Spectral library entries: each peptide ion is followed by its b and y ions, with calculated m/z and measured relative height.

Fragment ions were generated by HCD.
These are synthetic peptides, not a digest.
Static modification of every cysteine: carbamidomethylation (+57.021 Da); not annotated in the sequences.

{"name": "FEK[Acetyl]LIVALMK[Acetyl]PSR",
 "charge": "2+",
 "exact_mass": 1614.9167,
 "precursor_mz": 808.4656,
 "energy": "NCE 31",
 "mz_values": [175.119, 277.118, 359.204, 447.224, 529.309, 560.308, 660.350, 673.392, 773.434, 844.471, 943.539, 1056.623, 1169.708, 1339.813],
 "intensity_values": [20, 100, 280, 760, 120, 270, 230, 90, 260, 680, 1000, 760, 400, 80],
 "ann": ["y1", "b2", "y3", "b3", "y4", "b4", "y5", "b5", "y6", "y7", "y8", "y9", "y10", "y11"]}

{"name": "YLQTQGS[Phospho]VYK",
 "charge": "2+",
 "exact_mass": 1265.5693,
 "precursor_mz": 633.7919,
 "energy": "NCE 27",
 "mz_values": [147.113, 277.155, 310.176, 405.213, 634.320, 862.371, 990.429],
 "intensity_values": [10, 50, 20, 30, 1000, 40, 10],
 "ann": ["y1", "b2", "y2", "b3", "b5", "y7", "y8"]}

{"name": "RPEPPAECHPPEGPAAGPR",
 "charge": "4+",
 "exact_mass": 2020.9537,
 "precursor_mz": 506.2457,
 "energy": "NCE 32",
 "mz_values": [165.100, 175.119, 254.161, 272.172, 284.664, 313.174, 329.193, 383.204, 400.230, 471.267, 474.749, 480.257, 514.909, 537.743, 565.263, 568.320, 586.269, 625.342, 648.346, 687.815, 699.317, 723.333, 727.828, 771.860, 777.389, 811.873, 851.437, 937.420, 948.490, 1074.479],
 "intensity_values": [40, 140, 260, 100, 170, 50, 370, 420, 660, 540, 200, 290, 40, 180, 40, 130, 170, 110, 90, 60, 180, 90, 1000, 100, 60, 100, 80, 90, 320, 250],
 "ann": ["y3(2+)", "y1", "b2", "y2", "y6(2+)", "y7(2+)", "y3", "b3", "y4", "y5", "y10(2+)", "b4", "y15(3+)", "b9(2+)", "b16(3+)", "y6", "b10(2+)", "y7", "b6", "y13(2+)", "b12(2+)", "y14(2+)", "b13(2+)", "y15(2+)", "b7", "b15(2+)", "y9", "b8", "y10", "b9"]}

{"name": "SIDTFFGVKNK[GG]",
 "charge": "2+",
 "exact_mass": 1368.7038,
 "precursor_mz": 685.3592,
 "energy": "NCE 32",
 "mz_values": [201.123, 261.156, 316.150, 375.199, 417.198, 477.264, 503.294, 564.266, 585.301, 602.362, 659.383, 806.452, 867.425, 953.520, 1054.568, 1109.563, 1169.595],
 "intensity_values": [460, 200, 320, 330, 270, 20, 650, 50, 30, 200, 800, 1000, 30, 350, 220, 40, 390],
 "ann": ["b2", "y1", "b3", "y2", "b4", "y7(2+)", "y3", "b5", "y9(2+)", "y4", "y5", "y6", "b8", "y7", "y8", "b10", "y9"]}

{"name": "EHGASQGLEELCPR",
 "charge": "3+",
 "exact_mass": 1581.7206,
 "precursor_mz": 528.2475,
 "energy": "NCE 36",
 "mz_values": [175.119, 267.109, 272.172, 324.130, 334.143, 395.167, 432.202, 482.199, 545.286, 610.258, 667.279, 674.329, 780.363, 803.372, 909.406, 916.456, 973.477, 1038.449],
 "intensity_values": [220, 180, 550, 130, 30, 150, 570, 70, 630, 70, 710, 720, 150, 1000, 70, 50, 60, 60],
 "ann": ["y1", "b2", "y2", "b3", "b7(2+)", "b4", "y3", "b5", "y4", "b6", "b7", "y5", "b8", "y6", "b9", "y7", "y8", "b10"]}

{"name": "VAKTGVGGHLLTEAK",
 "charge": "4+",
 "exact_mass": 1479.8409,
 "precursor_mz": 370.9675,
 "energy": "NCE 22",
 "mz_values": [147.113, 171.113, 218.150, 269.821, 404.227, 406.237, 434.748, 437.586, 448.240, 457.277, 460.769, 461.265, 463.259, 512.793, 517.311, 541.304, 561.324, 567.835, 591.828, 632.356, 674.408, 925.510],
 "intensity_values": [40, 20, 170, 10, 70, 30, 10, 160, 90, 20, 40, 1000, 260, 40, 10, 120, 110, 10, 510, 10, 60, 20],
 "ann": ["y1", "b2", "y2", "b9(3+)", "b9(2+)", "y7(2+)", "y8(2+)", "y13(3+)", "y4", "b5", "b10(2+)", "y14(3+)", "y9(2+)", "y10(2+)", "b11(2+)", "y11(2+)", "y5", "b12(2+)", "y12(2+)", "b13(2+)", "y6", "y9"]}

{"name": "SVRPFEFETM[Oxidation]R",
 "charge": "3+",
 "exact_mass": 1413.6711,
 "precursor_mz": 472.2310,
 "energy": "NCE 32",
 "mz_values": [172.108, 175.119, 187.108, 212.105, 220.634, 294.169, 322.154, 343.209, 350.160, 358.690, 423.202, 432.224, 440.262, 552.245, 587.330, 614.793, 664.327, 699.313, 716.373, 828.356, 863.441, 992.484],
 "intensity_values": [20, 160, 90, 20, 10, 20, 70, 300, 40, 70, 530, 30, 50, 480, 550, 120, 20, 250, 1000, 20, 120, 20],
 "ann": ["b3(2+)", "y1", "b2", "y3(2+)", "b4(2+)", "b5(2+)", "y2", "b3", "y5(2+)", "b6(2+)", "y3", "b7(2+)", "b4", "y4", "b5", "y9(2+)", "y10(2+)", "y5", "b6", "y6", "b7", "b8"]}

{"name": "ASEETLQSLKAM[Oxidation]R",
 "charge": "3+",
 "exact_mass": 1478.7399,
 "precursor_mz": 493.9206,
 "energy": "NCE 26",
 "mz_values": [159.076, 175.119, 288.119, 361.205, 393.191, 417.162, 425.234, 481.776, 521.286, 532.300, 596.821, 634.370, 661.343, 704.859, 721.403, 849.461, 962.545],
 "intensity_values": [230, 20, 30, 100, 50, 20, 160, 180, 40, 490, 790, 20, 1000, 480, 80, 50, 20],
 "ann": ["b2", "y1", "b3", "y6(2+)", "y3", "b4", "y7(2+)", "y8(2+)", "y4", "y9(2+)", "y10(2+)", "y5", "y11(2+)", "y12(2+)", "y6", "y7", "y8"]}

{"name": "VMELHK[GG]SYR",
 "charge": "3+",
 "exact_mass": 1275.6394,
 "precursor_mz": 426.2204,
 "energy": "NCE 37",
 "mz_values": [175.119, 231.116, 334.180, 338.182, 402.709, 425.214, 459.251, 589.293, 667.352, 804.411, 917.495, 1046.538],
 "intensity_values": [570, 40, 60, 150, 780, 640, 120, 80, 1000, 710, 270, 130],
 "ann": ["y1", "b2", "y4(2+)", "y2", "y5(2+)", "y3", "y6(2+)", "y8(2+)", "y4", "y5", "y6", "y7"]}

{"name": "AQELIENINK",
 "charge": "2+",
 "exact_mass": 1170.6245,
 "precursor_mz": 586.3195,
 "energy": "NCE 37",
 "mz_values": [147.113, 200.103, 261.156, 329.146, 365.708, 374.240, 442.230, 486.772, 488.283, 617.325, 730.409, 843.493, 972.536],
 "intensity_values": [100, 1000, 460, 490, 20, 180, 50, 20, 330, 530, 530, 380, 520],
 "ann": ["y1", "b2", "y2", "b3", "y6(2+)", "y3", "b4", "y8(2+)", "y4", "y5", "y6", "y7", "y8"]}

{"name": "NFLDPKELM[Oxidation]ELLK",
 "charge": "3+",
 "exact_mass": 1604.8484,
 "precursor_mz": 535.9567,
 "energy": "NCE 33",
 "mz_values": [147.113, 260.197, 358.192, 373.281, 381.725, 502.324, 510.294, 558.820, 616.334, 649.359, 672.876, 715.377, 730.379, 746.410, 762.443, 891.486, 957.504, 1231.660],
 "intensity_values": [190, 150, 10, 70, 20, 90, 20, 170, 1000, 190, 10, 10, 40, 20, 210, 290, 20, 10],
 "ann": ["y1", "y2", "b6(2+)", "y3", "y6(2+)", "y4", "y8(2+)", "y9(2+)", "y10(2+)", "y5", "y11(2+)", "b6", "b12(2+)", "y12(2+)", "y6", "y7", "b8", "y10"]}

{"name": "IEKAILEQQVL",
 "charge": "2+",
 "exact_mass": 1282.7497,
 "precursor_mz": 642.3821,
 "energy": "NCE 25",
 "mz_values": [132.102, 231.170, 243.134, 359.229, 371.229, 442.266, 463.271, 487.287, 527.301, 555.350, 576.835, 616.330, 668.434, 729.414, 797.477, 913.535, 925.535, 1041.630, 1053.594, 1152.662, 1170.673],
 "intensity_values": [90, 390, 220, 130, 70, 130, 170, 190, 1000, 600, 470, 130, 420, 120, 310, 40, 260, 170, 700, 130, 60],
 "ann": ["y1", "y2", "b2", "y3", "b3", "b4", "b8(2+)", "y4", "b9(2+)", "b5", "b10(2+)", "y5", "b6", "y6", "b7", "y8", "b8", "y9", "b9", "b10", "y10"]}

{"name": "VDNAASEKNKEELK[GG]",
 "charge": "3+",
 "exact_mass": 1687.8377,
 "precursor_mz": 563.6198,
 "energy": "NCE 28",
 "mz_values": [215.103, 261.156, 329.146, 374.240, 400.183, 471.220, 503.282, 593.789, 609.820, 632.325, 645.338, 658.310, 680.857, 714.852, 737.878, 795.392],
 "intensity_values": [150, 180, 50, 40, 30, 40, 30, 40, 70, 50, 210, 40, 240, 80, 460, 1000],
 "ann": ["b2", "y1", "b3", "y2", "b4", "b5", "y3", "b11(2+)", "y9(2+)", "y4", "y10(2+)", "b12(2+)", "y11(2+)", "b13(2+)", "y12(2+)", "y13(2+)"]}

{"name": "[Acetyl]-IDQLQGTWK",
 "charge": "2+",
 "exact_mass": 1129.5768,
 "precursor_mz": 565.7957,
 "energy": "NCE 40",
 "mz_values": [147.113, 271.129, 333.192, 399.187, 434.240, 491.261, 512.271, 619.320, 732.404, 860.462, 975.489],
 "intensity_values": [1000, 310, 590, 90, 200, 550, 40, 190, 330, 40, 120],
 "ann": ["y1", "b2", "y2", "b3", "y3", "y4", "b4", "y5", "y6", "y7", "y8"]}